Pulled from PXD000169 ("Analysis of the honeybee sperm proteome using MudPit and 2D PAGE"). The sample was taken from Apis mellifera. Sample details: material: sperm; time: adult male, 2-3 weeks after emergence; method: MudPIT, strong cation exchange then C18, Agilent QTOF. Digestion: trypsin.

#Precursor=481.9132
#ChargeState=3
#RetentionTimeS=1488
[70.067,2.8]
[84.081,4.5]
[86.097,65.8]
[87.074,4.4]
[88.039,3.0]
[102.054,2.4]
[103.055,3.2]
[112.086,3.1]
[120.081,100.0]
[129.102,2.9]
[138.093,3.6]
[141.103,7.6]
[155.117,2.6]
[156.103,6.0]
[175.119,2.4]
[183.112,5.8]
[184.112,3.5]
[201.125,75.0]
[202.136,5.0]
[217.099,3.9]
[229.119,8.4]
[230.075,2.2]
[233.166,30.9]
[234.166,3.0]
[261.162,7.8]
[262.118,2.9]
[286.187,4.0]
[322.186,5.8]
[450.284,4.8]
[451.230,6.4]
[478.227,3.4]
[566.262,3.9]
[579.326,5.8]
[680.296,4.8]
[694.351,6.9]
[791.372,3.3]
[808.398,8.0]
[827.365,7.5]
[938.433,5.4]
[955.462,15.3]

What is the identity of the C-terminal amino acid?
Residue: lysine (K).

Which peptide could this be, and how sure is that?
DLFIFNDEFRK (high, 99%)

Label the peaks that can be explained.
450.284 -> y3, 579.326 -> y4, 694.351 -> y5, 808.398 -> y6, 955.462 -> y7, 229.119 -> b2, 129.102 -> y1-H2O, 286.187 -> y2-NH3, 791.372 -> y6-NH3, 938.433 -> y7-NH3, 88.039 -> a1, 201.125 -> a2, 230.075 -> int ND, 233.166 -> int LF-CO, 261.162 -> int LF, 262.118 -> int FN, 84.081 -> immonium K-NH3, 86.097 -> immonium L/I, 102.054 -> immonium E, 112.086 -> immonium R-NH3, 120.081 -> immonium F, 234.166 -> int LF-CO isotope

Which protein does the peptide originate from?
Multiple inositol polyphosphate phosphatase 1 (100578307, A0A7M7G9X0), residues 223 to 233.